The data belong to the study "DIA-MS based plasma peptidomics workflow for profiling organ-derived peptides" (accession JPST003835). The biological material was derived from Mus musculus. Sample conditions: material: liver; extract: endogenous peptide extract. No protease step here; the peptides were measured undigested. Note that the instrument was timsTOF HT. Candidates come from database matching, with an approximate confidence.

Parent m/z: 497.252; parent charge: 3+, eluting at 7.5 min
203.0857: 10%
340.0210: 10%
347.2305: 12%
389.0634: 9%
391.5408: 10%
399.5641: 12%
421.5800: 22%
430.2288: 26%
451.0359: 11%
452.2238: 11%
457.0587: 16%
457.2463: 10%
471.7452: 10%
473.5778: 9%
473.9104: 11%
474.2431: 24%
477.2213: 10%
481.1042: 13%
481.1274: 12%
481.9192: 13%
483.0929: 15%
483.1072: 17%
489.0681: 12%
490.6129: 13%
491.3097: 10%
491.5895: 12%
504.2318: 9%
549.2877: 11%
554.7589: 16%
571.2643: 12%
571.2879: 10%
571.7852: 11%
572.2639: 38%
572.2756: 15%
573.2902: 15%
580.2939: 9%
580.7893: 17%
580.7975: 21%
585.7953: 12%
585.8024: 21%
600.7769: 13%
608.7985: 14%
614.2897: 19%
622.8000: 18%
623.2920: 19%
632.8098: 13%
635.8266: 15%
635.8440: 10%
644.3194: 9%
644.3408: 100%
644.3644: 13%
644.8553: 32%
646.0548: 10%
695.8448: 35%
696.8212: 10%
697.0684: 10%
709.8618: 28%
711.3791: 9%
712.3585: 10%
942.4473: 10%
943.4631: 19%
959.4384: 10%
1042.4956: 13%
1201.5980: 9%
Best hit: AMKQRYYSDTKV, probability 99%
Mods: none
Chemical formula: C65H104N18O20S
Share of listed intensity explained: 27%
Bonds covered: 6 of 11
From protein: Electron transfer flavoprotein regulatory factor 1 (Etfrf1, Q91V16)
Protein positions: 75-86
Observed mass: 1488.734 Da
Order taken from the database: Q4-Y6, S8-D9, T10-V12
Interpreted peaks: 644.34 y10 2+, 572.26 b9 2+, 709.86 y11 2+, 635.83 y10-NH3 2+, 347.23 y3, 549.29 y5, 571.79 y9-NH3 2+, 473.91 y11 3+ isotope, 571.29 y9-H2O 2+, 203.09 b2, 712.36 y6, 473.58 y11 3+, 580.29 y9 2+